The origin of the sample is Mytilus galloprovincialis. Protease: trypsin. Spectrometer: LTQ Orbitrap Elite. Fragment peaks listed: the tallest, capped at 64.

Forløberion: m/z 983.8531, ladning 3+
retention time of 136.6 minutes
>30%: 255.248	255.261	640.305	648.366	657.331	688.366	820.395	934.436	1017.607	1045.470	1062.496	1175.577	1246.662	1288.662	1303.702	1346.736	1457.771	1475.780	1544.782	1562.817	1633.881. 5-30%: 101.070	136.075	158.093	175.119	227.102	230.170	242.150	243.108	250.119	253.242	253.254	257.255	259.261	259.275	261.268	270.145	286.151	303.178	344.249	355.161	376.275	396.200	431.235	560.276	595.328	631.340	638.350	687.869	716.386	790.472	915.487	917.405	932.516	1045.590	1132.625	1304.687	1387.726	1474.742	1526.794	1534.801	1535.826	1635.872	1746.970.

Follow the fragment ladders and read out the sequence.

For the precursor at m/z 983.8531 in charge state 3+, the neutral mass is 2948.537 Da.

y series (read from the C-terminus; start 19.018, water plus a proton):
y1 175.119: +156.101 = R
y2 303.178: +128.059 = Q
y3 431.235: +128.057 = Q
y4 560.276: +129.041 = E
y5 657.331: +97.055 = P
y6 820.395: +163.064 = Y
y7 934.436: +114.041 = N
y8 1062.496: +128.060 = Q
y9 1175.577: +113.081 = L/I
y10 1288.662: +113.085 = L/I
y11 1387.726: +99.064 = V
From the final y ion to the full peptide (MH+): 1561.82 = residues not identified by this step

b series, N-terminal end first, starting from the mass of a proton (1.007):
b ion 648.366: +647.359 = residues not identified by this step
b ion 932.516: +284.150 = perhaps Q + R (order unknown)
b ion 1045.590: +113.074 = L/I
b ion 1132.625: +87.035 = S
b ion 1246.662: +114.037 = maybe N, or G + G
b ion 1303.702: +57.040 = G
b ion 1475.780: +172.078 = perhaps A + T (order unknown)
b ion 1562.817: +87.037 = S

The steps fix <gap 647.359><gap 284.150>LS<gap 114.037>G<gap 172.078>SVLLQNYPEQQR, where a mass stands for residues that they leave open. Read L as L or I.

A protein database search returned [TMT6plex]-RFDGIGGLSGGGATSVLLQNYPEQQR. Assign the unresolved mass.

- [TMT6plex]-RFD: calculated 647.359, observed 647.359
- GIGG: calculated 284.148, observed 284.150
- GG: calculated 114.043, observed 114.037
- AT: calculated 172.085, observed 172.078
The whole peptide comes to 2948.531 Da, against 2948.537 measured.

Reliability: secure, 99%
Ion assignments: 101.070 (imm(Q)), 136.075 (imm(Y)), 158.093 (y1-NH3), 175.119 (y1), 227.102 (int(PE)), 230.170 (tag ion), 242.150 (int(LQ)), 243.108 (int(QN)), 286.151 (y2-NH3), 303.178 (y2), 355.161 (int(PEQ)), 431.235 (y3), 560.276 (y4), 595.328 (b10++), 631.340 (b3-NH3), 640.305 (y5-NH3), 648.366 (b3), 657.331 (y5), 687.869 (b13++), 688.366 (b4-NH3), 820.395 (y6), 915.487 (b7-NH3), 917.405 (y7-NH3), 932.516 (b7), 934.436 (y7), 1017.607 (a8), 1045.470 (y8-NH3), 1045.590 (b8), 1062.496 (y8), 1132.625 (b9), 1175.577 (y9), 1246.662 (b11), 1288.662 (y10), 1303.702 (b12), 1387.726 (y11), 1457.771 (b14-H2O), 1475.780 (b14), 1544.782 (b15-H2O), 1562.817 (b15)